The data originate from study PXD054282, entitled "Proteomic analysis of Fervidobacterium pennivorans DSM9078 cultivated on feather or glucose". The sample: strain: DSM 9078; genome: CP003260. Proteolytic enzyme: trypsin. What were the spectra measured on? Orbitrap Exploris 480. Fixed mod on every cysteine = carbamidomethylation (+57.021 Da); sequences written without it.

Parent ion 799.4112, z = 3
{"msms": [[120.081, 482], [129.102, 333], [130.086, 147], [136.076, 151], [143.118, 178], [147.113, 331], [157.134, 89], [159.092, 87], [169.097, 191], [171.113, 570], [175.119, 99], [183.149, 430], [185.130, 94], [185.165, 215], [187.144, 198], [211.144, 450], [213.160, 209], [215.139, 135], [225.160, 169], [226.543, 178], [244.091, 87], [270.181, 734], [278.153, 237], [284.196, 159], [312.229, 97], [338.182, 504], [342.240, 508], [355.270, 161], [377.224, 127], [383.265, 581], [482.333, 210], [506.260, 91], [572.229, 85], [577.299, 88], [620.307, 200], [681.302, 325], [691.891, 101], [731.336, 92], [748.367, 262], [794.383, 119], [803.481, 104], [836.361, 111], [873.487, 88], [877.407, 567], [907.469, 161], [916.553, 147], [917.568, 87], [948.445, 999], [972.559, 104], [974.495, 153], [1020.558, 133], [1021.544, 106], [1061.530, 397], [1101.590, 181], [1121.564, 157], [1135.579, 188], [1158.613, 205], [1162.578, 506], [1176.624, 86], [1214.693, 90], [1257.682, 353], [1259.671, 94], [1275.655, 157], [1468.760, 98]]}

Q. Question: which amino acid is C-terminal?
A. Lysine, K.

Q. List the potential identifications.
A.
1. VAVLVSSGM[+15.9949]GGFLTLAEQNEVMK, probability 0.99

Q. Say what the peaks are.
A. F immonium = 120.081 | y1-H2O = 129.102 | y1-NH3 = 130.086 | a2 = 143.118 | y1 = 147.113 | internal LA-CO = 157.134 | b2 = 171.113 | internal LA = 185.130 | internal VL-CO = 185.165 | internal LT-CO = 187.144 | internal VL = 213.160 | internal LT = 215.139 | internal NE = 244.091 | b3 = 270.181 | y2 = 278.153 | internal AVL = 284.196 | internal VLV = 312.229 | a4 = 355.270 | y3 = 377.224 | b4 = 383.265 | b5 = 482.333 | y4 = 506.260 | y5 = 620.307 | y6-NH3 = 731.336 | y6 = 748.367 | y7 = 877.407 | y8 = 948.445 | b11 = 974.495 | y9 = 1061.530 | b12 = 1121.564 | y10 = 1162.578 | y11 = 1275.655

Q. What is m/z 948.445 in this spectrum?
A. m/z 948.445 is labelled y8, which refers to the last 8 residues (AEQNEVMK), charge 1+.

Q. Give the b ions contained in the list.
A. b2, b3, b4, b5, b11 and b12.